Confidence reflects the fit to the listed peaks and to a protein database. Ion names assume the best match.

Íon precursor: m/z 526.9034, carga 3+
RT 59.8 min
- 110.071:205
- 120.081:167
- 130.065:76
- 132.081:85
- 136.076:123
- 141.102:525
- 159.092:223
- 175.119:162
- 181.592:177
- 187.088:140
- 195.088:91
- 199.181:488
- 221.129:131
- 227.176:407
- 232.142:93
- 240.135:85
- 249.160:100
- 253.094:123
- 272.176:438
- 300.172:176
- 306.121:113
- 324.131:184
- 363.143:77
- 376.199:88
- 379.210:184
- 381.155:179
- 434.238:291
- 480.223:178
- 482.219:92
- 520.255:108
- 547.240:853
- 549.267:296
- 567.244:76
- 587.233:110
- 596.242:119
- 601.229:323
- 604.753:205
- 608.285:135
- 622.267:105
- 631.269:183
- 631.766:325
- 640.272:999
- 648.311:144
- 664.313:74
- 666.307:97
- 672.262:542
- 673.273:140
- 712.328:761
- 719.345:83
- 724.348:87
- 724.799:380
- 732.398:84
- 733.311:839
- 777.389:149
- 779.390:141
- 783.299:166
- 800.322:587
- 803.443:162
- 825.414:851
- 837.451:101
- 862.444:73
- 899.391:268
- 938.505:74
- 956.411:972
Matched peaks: 175.119: y1, 232.142: y2, 379.210: y3, 601.229: y4, 672.262: y5, 800.322: y6, 899.391: y7, 956.411: y8, 547.240: y9(2+), 604.753: y10(2+), 640.272: y11(2+), 733.311: y12(2+), 300.172: b2, 779.390: b7, 783.299: y6-17, 596.242: y10-17(2+), 631.269: y11-18(2+), 724.799: y12-17(2+), 272.176: a2, 195.088: int HG, 253.094: int DH, 324.131: int ADH, 381.155: int ADHG, 110.071: imm(H), 120.081: imm(F), 159.092: imm(W)
Putative peptide: LWADHGVQAC[Cysteinyl]FGR
Confidence in the match: strong
Mods: cysteinylation on C10 | Share of listed intensity explained: 55% | Bond coverage: 12 of 12 | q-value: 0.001 | Protein match: Guanine nucleotide-binding protein G(i) subunit alpha-2 (GNAI2, P04899) | Stretches of unproven order: none

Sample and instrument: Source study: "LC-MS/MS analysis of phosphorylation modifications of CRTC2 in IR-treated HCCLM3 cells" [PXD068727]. Sample from Homo sapiens. For digestion, trypsin was used. Setup: Orbitrap Eclipse, HCD.